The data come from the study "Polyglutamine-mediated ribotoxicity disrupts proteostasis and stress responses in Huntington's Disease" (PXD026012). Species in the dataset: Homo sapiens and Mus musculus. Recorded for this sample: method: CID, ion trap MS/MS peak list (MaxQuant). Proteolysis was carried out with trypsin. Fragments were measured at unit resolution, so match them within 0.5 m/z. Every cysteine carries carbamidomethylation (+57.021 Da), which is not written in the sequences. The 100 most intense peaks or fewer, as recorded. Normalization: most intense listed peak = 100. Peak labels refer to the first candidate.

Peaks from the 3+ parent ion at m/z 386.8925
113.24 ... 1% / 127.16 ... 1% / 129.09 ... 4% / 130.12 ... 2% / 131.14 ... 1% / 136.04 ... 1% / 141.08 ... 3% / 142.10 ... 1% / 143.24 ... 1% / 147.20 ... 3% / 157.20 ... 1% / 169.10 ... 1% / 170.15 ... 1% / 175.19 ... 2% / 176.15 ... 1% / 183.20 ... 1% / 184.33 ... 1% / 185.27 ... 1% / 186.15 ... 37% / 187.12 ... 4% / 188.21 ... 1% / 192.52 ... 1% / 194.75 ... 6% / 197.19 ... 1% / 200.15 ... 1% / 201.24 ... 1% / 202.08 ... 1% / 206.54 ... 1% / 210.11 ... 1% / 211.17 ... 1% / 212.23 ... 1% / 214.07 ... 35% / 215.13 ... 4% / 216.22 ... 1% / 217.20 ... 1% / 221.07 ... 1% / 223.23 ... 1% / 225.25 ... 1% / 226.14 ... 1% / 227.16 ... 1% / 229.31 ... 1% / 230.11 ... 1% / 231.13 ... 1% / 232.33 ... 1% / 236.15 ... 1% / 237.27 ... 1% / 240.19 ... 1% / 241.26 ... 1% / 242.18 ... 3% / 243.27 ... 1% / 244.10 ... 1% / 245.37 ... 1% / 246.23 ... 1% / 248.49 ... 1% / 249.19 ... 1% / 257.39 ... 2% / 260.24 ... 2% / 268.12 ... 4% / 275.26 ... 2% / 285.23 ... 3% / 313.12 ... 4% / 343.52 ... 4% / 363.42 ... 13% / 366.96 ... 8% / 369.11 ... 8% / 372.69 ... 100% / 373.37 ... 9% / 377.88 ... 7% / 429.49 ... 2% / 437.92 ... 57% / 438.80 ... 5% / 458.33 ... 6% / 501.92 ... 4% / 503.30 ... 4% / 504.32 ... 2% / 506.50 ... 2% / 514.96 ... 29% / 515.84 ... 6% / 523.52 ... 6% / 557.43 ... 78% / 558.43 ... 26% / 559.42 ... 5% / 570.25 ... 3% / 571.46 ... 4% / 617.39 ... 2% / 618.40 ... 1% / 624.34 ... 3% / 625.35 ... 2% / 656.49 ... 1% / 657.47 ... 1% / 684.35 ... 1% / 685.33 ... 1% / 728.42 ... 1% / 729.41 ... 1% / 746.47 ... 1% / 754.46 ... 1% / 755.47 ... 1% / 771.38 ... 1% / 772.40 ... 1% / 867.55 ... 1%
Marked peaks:
y1 +K: 147.20
y2 +K: 275.26
y3++ +I: 194.75
y4 +D: 503.30
y7++ +AWN: 437.92
y8++ +K: 501.92
b2 +[Carbamyl]-LK: 285.23
b2-NH3: 268.12
Hits:
  [Carbamyl]-LKAWNDIKK: moderate
  LK[Carbamyl]AWNDIKK: very low
The site of the modification is ambiguous.